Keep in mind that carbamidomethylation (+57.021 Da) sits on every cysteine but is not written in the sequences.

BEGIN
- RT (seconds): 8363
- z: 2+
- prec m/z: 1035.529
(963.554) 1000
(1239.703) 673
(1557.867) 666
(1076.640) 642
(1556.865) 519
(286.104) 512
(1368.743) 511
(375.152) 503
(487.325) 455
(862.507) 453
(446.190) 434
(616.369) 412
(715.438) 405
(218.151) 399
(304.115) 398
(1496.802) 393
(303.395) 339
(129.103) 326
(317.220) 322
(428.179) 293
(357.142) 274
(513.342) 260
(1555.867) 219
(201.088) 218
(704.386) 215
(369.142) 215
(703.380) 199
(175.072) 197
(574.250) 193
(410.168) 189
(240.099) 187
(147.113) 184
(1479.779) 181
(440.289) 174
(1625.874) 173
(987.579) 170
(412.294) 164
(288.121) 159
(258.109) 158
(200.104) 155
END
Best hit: SSEAAQQEYITFVEGLVAK (very strong)
Molecular formula: C92H144N22O32
Calculated monoisotopic mass: 2069.0317 Da
Share of listed intensity explained: 75%
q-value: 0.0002
From protein: Acyl-CoA-binding protein homolog (Acbp2, P42281)
Protein's organism: Drosophila melanogaster
Observed mass: 2069.043 Da
Order not fixed by the main ion series: G15-L16
Ions assigned:
- 129.10: y1-18
- 147.11: y1
- 175.07: b2
- 200.10: internal AQ
- 201.09: internal EA
- 218.15: y2
- 240.10: internal QE-18
- 258.11: internal QE
- 286.10: b3-18
- 288.12: internal SEA
- 304.12: b3
- 317.22: y3
- 357.14: b4-18
- 375.15: b4
- 412.29: y4-18
- 428.18: b5-18
- 446.19: b5
- 487.33: y5
- 574.25: b6
- 616.37: y6
- 715.44: y7
- 862.51: y8
- 963.55: y9
- 1076.64: y10
- 1239.70: y11
- 1368.74: y12
- 1479.78: y13-17
- 1496.80: y13

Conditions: Organism(s): Drosophila melanogaster. enzyme=trypsin. Ion dissociation was performed by HCD.